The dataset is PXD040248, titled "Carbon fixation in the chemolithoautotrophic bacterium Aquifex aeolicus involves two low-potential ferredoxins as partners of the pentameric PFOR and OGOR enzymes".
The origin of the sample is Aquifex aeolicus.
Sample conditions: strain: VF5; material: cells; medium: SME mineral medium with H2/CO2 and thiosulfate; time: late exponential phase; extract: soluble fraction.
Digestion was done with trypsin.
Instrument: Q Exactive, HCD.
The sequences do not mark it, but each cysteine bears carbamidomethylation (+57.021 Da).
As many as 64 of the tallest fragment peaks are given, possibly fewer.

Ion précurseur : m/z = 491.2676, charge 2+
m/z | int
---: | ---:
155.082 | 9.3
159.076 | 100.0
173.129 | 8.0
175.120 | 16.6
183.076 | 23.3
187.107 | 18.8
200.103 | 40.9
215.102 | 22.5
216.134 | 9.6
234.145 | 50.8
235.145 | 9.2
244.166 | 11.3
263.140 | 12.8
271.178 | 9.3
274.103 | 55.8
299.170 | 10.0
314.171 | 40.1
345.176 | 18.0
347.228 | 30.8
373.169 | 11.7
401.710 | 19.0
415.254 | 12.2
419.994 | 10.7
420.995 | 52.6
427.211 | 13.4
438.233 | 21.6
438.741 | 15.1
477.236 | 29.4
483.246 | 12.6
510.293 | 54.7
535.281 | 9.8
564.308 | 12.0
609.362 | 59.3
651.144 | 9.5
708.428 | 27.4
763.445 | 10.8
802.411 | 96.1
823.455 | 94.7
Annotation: 234.145 y2 +SK, 347.228 y3 +I, 510.293 y4 +Y, 609.362 y5 +V, 708.428 y6 +V, 823.455 y7 +D, 159.076 b2 +SA, 274.103 b3 +D, 373.169 b4 +V, 216.134 y2-18, 438.741 y8-18^2, 345.176 a4, 187.107 DV-28 internal, 215.102 DV internal, 235.145 VY-28 internal, 263.140 VY internal, 314.171 DVV internal, 477.236 DVVY internal
Possible peptides:
1. SADVVYISK: almost certain, 99%
Modifications: none | Elemental formula: C44H72N10O15 | Cleavages seen: 6 of 8 | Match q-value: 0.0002 | From protein: Putative restriction endonuclease domain-containing protein (aq_037, O66453) | Organism: Aquifex aeolicus | Stretches of unproven order: S1-A2, S8-K9